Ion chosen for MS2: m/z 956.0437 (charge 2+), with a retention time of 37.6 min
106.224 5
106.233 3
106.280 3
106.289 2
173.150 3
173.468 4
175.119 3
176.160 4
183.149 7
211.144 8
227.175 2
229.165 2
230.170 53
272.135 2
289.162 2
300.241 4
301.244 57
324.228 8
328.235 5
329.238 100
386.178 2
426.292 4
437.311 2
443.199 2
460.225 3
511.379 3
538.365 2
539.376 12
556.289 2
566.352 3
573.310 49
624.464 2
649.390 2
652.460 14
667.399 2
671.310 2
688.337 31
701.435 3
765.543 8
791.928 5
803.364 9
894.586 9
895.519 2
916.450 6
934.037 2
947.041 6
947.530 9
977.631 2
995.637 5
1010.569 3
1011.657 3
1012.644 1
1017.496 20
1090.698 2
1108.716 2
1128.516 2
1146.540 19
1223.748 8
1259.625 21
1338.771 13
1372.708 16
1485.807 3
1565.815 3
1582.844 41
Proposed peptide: (tmt)-VPILLETIDDLGNNR [confident]
Calculated monoisotopic mass: 1910.0676 Da
Precursor mass error: +2.8 ppm
Bond coverage: 13 of 14
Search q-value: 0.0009
Source protein: Uncharacterized protein (CHLRE_07g321400v5, A0A2K3DJ22)
Organism: Chlamydomonas reinhardtii
Precursor neutral mass: 1910.073 Da
Order not fixed by the main ion series: G12-N13
Fragment matches: y1 +R = 175.119, y2 +N = 289.162, y4 +GN = 460.225, y5 +L = 573.310, y6 +D = 688.337, y7 +D = 803.364, y8 +I = 916.450, y9 +T = 1017.496, y10 +E = 1146.540, y11 +L = 1259.625, y12 +L = 1372.708, y14 +PI = 1582.844, y14^2+ = 791.928, b1 +(tmt)-V = 329.238, b2 +P = 426.292, b3 +I = 539.376, b4 +L = 652.460, b5 +L = 765.543, b6 +E = 894.586, b7 +T = 995.637, b8 +I = 1108.716, b9 +D = 1223.748, b10 +D = 1338.771, y2-NH3 = 272.135, y3-NH3 = 386.178, y4-NH3 = 443.199, y5-NH3 = 556.289, y6-NH3 = 671.310, y14-NH3 = 1565.815, b7-H2O = 977.631, a1 = 301.244, a3 = 511.379, a4 = 624.464, precursor-H2O^2+ = 947.041, precursor-NH3^2+ = 947.530, int PI-CO = 183.149, int PI = 211.144, int IL = 227.175, int PIL = 324.228, int PILL = 437.311, int PILLE = 566.352, int PILLET = 667.399, cleaved tag = 230.170

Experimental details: The sample was taken from Chlamydomonas reinhardtii. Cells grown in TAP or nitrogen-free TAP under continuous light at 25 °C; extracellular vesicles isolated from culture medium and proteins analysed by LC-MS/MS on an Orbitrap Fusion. Sample details: material: extracellular vesicles from culture medium. Digestion protease: trypsin. Acquisition details: instrument Orbitrap Fusion, fragmentation HCD.